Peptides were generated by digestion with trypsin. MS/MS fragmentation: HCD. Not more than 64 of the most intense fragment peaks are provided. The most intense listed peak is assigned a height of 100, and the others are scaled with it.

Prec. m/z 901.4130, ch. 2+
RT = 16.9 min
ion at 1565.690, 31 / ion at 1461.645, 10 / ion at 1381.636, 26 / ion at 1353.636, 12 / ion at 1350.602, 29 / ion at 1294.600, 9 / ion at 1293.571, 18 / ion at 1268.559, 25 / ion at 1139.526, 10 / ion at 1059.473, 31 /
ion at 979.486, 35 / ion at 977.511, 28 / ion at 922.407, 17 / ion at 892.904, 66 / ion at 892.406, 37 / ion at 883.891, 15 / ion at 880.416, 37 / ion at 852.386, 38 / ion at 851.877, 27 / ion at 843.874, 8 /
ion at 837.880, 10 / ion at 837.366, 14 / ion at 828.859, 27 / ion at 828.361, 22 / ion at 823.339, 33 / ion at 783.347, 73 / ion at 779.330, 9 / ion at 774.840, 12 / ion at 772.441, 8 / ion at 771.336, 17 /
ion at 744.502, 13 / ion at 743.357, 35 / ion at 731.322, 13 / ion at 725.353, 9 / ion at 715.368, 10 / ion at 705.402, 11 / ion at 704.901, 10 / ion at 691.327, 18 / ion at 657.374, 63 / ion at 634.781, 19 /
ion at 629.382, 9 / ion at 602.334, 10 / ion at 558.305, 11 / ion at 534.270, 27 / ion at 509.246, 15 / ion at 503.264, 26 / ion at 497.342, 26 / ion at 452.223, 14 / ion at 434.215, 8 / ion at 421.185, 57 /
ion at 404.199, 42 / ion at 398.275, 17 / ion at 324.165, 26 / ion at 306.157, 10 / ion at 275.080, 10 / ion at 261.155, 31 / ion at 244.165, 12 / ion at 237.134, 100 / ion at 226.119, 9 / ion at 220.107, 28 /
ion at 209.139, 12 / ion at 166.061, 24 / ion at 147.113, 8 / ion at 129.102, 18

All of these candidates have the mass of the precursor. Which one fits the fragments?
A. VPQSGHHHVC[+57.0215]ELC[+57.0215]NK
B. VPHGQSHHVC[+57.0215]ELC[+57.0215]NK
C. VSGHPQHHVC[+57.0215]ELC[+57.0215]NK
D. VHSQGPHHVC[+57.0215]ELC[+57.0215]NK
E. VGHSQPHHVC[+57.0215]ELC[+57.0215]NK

D, i.e. VHSQGPHHVC[+57.0215]ELC[+57.0215]NK. How many b and y ions match? 18 for A, 18 for B, 18 for C, 26 for D and 20 for E.

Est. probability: 0.99
What each peak is: 147.11: y1, 261.16: y2, 421.19: y3, 534.27: y4, 823.34: y6, 922.41: y7, 1059.47: y8, 1293.57: y10, 1350.60: y11, 1565.69: y13, 783.35: y13++, 851.88: y14++, 237.13: b2, 324.17: b3, 452.22: b4, 509.25: b5, 743.36: b7, 880.42: b8, 979.49: b9, 1139.53: b10, 1268.56: b11, 634.78: b11++, 1381.64: b12, 691.33: b12++, 771.34: b13++, 828.36: b14++, 129.10: y1-H2O, 1461.65: y12-NH3, 731.32: y12-NH3++, 774.84: y13-NH3++, 306.16: b3-H2O, 434.22: b4-H2O, 725.35: b7-H2O, 209.14: a2, 1353.64: a12, 892.41: p-H2O++, 892.90: p-NH3++, 275.08: C[+57.0215]N internal, 828.86: b14++ iso1, 852.39: y14++ iso1